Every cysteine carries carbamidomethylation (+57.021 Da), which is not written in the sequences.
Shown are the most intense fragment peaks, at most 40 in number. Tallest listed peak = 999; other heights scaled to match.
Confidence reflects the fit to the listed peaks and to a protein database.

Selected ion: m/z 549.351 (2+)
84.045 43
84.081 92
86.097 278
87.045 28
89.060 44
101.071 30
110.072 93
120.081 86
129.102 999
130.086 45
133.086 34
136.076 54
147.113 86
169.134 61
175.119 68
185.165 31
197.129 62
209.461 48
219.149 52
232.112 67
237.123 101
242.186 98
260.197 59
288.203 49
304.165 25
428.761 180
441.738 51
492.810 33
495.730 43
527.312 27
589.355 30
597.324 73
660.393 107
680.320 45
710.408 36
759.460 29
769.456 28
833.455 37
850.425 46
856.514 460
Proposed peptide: IKPVASLEIK
Conf.: 99%
Other contenders: -
Mods: none | Intensity explained: 68%
Ion assignments: 147.113: y1+, 260.197: y2+, 589.355: y5+, 660.393: y6+, 759.460: y7+, 856.514: y8+, 428.761: y8++, 492.810: y9++, 242.186: b2+, 129.102: y1-H2O+, 130.086: y1-NH3+, 597.324: internal PVASLE, 84.045: imm. E-H2O, 84.081: imm. K-NH3, 86.097: imm. L/I

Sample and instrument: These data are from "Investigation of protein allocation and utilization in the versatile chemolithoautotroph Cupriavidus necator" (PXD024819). The sample was taken from Cupriavidus necator H16. Sample details: strain: H16 (DSM 428); genome: GCA_000009285.2; material: whole cells; setting: chemostat steady state; medium: minimal medium, ammonium limitation (fructose carbon source); dilution rate: 0.25 per hour. The digesting enzyme was trypsin. How were the spectra acquired? On Q Exactive HF, using HCD.